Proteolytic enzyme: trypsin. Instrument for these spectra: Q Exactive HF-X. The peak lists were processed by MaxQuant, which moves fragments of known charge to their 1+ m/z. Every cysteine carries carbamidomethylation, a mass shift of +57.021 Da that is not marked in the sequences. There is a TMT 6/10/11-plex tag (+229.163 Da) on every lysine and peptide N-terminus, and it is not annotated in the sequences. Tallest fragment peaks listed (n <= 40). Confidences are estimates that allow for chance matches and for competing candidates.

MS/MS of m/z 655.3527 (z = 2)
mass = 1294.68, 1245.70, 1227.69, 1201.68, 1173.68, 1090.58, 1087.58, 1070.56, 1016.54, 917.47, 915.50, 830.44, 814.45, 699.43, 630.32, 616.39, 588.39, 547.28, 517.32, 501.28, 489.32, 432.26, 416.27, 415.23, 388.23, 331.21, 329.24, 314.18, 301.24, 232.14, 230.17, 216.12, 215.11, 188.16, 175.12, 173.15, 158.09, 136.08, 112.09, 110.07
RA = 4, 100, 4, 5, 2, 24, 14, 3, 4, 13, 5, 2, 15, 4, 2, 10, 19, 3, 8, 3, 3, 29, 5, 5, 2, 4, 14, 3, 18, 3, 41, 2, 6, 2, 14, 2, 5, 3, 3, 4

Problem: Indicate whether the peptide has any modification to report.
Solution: Yes, it carries oxidation on M5.

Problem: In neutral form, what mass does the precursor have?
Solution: M = (m/z − 1.00728) × 2 = 1308.691 Da.

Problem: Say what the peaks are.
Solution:
mz,ion
112.09,Imm-R-17
158.09,y1-17
175.12,y1
215.11,y2-17
230.17,intact tag
232.14,y2
301.24,a1
314.18,y3-17
329.24,b1
331.21,y3
415.23,y4-17
416.27,b2
432.26,y4
489.32,a3
517.32,b3
547.28,y5
588.39,a4
616.39,b4
630.32,y6-64
699.43,b5-64
814.45,b6-64
830.44,y8-64
915.50,b7-64
917.47,y9-64

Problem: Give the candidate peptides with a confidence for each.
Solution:
1. VSTVM[Oxidation]DTVGR, very strong

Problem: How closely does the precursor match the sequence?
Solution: The error is -0.1 ppm relative to the theoretical m/z of 655.3528.

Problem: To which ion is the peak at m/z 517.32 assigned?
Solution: The signal at m/z 517.32 corresponds to b3, namely the first 3 residues (VST), charge 1+.